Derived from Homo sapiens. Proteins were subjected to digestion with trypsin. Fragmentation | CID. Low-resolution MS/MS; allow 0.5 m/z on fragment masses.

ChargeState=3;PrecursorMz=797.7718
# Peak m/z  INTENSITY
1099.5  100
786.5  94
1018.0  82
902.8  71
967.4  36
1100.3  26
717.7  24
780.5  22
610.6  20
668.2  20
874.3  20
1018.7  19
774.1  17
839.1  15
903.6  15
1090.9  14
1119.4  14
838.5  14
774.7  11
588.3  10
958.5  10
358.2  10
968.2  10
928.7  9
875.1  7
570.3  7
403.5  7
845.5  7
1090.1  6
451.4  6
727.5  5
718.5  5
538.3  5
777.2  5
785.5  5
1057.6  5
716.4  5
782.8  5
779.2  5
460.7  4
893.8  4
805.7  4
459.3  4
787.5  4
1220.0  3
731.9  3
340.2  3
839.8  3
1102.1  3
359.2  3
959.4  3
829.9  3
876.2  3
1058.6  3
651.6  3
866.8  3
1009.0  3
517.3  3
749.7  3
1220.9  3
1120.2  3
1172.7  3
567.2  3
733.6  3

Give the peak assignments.
  451.4 y1
  805.7 y4
  1220.0 y8
  610.6 y8++
  668.2 y9++
  717.7 y10++
  774.1 y11++
  838.5 y12++
  874.3 y13++
  902.8 y14++
  967.4 y15++
  1018.0 y16++
  1099.5 y17++
  358.2 b3
  459.3 b4
  588.3 b5
  716.4 b7
  845.5 b8
  958.5 b9
  1057.6 b10
  1172.7 b11
  340.2 b3-H2O
  570.3 b5-H2O
  359.2 b3 isotope
  959.4 b9 isotope
  1058.6 b10 isotope
  1220.9 y8 isotope

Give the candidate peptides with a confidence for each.
GHYTEGAELVDSVLDVVRK(tmtpro) (99%)

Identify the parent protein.
Tubulin beta-3 chain (TUBB3, Q13509), residues 104 to 122; it is shared, with other genes numbering 4.

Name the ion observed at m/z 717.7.
The peak at m/z 717.7 belongs to y10++, i.e. the last 10 residues (VDSVLDVVRK), charge 2+.

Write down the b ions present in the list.
b3, b4, b5, b7, b8, b9, b10 and b11.